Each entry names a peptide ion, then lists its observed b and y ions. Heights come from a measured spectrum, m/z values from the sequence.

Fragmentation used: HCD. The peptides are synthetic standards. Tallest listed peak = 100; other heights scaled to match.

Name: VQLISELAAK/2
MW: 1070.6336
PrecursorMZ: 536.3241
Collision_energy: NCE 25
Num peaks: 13
147.11 1 y1
218.15 2 y2
228.13 69 b2
289.19 2 y3
341.22 23 b3
402.27 2 y4
454.30 5 b4
486.79 9 y9^2
531.31 2 y5
618.35 26 y6
731.43 35 y7
844.51 100 y8
972.57 3 y9

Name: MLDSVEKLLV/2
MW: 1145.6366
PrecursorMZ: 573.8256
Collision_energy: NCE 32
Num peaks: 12
118.09 22 y1
231.17 21 y2
245.13 100 b2
360.16 29 b3
472.35 27 y4
601.39 29 y5
787.49 10 y7
803.40 19 b7
902.52 37 y8
916.48 57 b8
1015.60 15 y9
1029.56 12 b9

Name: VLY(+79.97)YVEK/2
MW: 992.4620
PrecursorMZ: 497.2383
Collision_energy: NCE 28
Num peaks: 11
147.11 8 y1
213.16 14 b2
276.16 11 y2
375.22 6 y3
447.70 19 y6^2
456.19 9 b3
538.29 13 y4
619.25 12 b4
718.32 2 b5
781.32 100 y5
894.40 73 y6

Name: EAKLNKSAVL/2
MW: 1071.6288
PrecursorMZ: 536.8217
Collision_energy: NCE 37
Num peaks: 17
132.10 100 y1
201.09 22 b2
231.17 77 y2
329.18 19 b3
436.78 19 y8^2
442.27 45 b4
471.27 14 b9^2
472.30 39 y9^2
517.33 25 y5
556.31 31 b5
631.38 54 y6
684.40 21 b6
744.46 40 y7
771.44 8 b7
842.47 39 b8
872.56 14 y8
941.54 11 b9

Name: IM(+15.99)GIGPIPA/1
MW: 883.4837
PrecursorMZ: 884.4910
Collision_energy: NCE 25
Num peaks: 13
187.11 26 y2
261.13 3 b2
318.15 7 b3
397.24 7 y4
431.23 18 b4
454.27 20 y5
488.25 10 b5
567.35 3 y6
585.31 19 b6
624.37 16 y7
698.39 100 b7
771.41 2 y8
795.44 3 b8

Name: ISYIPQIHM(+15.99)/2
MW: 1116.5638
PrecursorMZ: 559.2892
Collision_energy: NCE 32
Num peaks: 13
166.05 5 y1
201.12 12 b2
303.11 27 y2
321.16 8 y5^2
364.19 14 b3
416.20 12 y3
477.27 3 b4
544.25 2 y4
641.31 100 y5
702.38 1 b6
754.39 10 y6
917.45 6 y7
1004.49 9 y8

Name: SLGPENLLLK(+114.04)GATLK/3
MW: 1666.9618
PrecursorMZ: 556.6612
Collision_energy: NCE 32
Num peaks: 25
147.11 18 y1
201.12 67 b2
258.14 13 b3
260.20 13 y2
361.24 21 y3
366.22 10 y6^2
422.77 17 y7^2
432.28 10 y4
479.31 8 y8^2
489.30 96 y5
535.85 2 y9^2
592.87 4 y10^2
598.28 6 b6
657.39 3 y11^2
705.92 38 y12^2
711.37 11 b7
731.44 86 y6
734.43 92 y13^2
790.97 1 y14^2
824.45 2 b8
844.53 100 y7
957.61 75 y8
1070.69 19 y9
1184.74 20 y10
1313.78 9 y11

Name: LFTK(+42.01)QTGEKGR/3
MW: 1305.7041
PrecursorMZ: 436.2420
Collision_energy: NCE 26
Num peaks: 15
175.12 2 y1
232.14 4 y2
261.16 8 b2
273.65 1 y5^2
324.18 1 y6^2
360.24 4 y3
388.21 4 y7^2
473.26 21 y8^2
489.28 3 y4
523.78 100 y9^2
546.30 8 y5
597.32 48 y10^2
647.35 14 y6
775.41 20 y7
945.51 2 y8

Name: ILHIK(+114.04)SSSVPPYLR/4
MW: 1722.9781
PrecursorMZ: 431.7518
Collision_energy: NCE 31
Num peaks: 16
175.12 9 y1
227.18 3 b2
274.66 11 y4^2
288.20 5 y2
323.19 52 y5^2
364.23 17 b3
451.27 16 y3
477.32 6 b4
490.78 3 b8^2
540.31 4 b9^2
548.32 100 y4
645.37 28 y5
719.46 4 b5
806.49 3 b6
893.52 2 b7
980.55 4 b8

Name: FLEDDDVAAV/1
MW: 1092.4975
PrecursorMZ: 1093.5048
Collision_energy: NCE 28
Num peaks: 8
261.16 31 b2
390.20 20 b3
505.23 30 b4
620.26 34 b5
735.28 100 b6
834.35 44 b7
905.39 44 b8
976.43 24 b9

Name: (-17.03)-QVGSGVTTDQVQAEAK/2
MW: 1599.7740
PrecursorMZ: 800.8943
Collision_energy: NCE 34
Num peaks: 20
147.11 21 y1
211.11 22 b2
218.15 44 y2
268.13 22 b3
347.19 16 y3
355.16 29 b4
412.18 50 b5
418.23 41 y4
511.25 18 b6
546.29 39 y5
612.30 17 b7
645.36 23 y6
773.42 16 y7
828.37 2 b9
888.44 33 y8
989.49 44 y9
1055.50 5 b11
1090.54 100 y10
1189.61 7 y11
1246.63 6 y12

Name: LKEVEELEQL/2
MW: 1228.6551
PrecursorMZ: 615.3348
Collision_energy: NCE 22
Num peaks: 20
132.10 25 y1
242.19 15 b2
260.16 56 y2
371.23 4 b3
389.20 21 y3
421.24 3 b7^2
470.30 27 b4
485.76 30 b8^2
502.29 16 y4
549.79 100 b9^2
558.79 3 y9^2
599.34 33 b5
631.33 13 y5
728.38 34 b6
760.37 18 y6
841.47 61 b7
970.51 94 b8
988.48 8 y8
1098.57 41 b9
1116.58 5 y9

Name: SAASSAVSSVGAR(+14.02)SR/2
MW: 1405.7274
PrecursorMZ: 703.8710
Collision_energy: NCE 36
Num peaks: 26
159.08 100 b2
175.12 27 y1
230.11 63 b3
262.15 18 y2
317.15 31 b4
373.72 3 y7^2
404.18 4 b5
417.23 17 y8^2
466.77 19 y9^2
475.21 33 b6
502.29 21 y10^2
545.80 21 y11^2
560.33 16 y5
574.28 12 b7
589.32 41 y12^2
624.84 42 y13^2
659.39 4 y6
660.35 21 y14^2
746.43 20 y7
833.46 58 y8
932.53 37 y9
1003.56 18 y10
1090.60 17 y11
1145.59 4 b13
1177.63 10 y12
1232.62 14 b14

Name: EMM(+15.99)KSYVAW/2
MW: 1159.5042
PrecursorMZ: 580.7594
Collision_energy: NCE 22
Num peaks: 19
205.10 100 y1
261.09 4 b2
276.13 74 y2
375.20 3 y3
408.13 2 b3
443.20 3 b7^2
450.72 3 y7^2
478.71 5 b8^2
516.24 4 y8^2
536.22 1 b4
538.27 2 y4
623.25 2 b5
625.30 4 y5
753.39 7 y6
786.32 5 b6
885.38 26 b7
900.43 16 y7
956.42 42 b8
1031.47 1 y8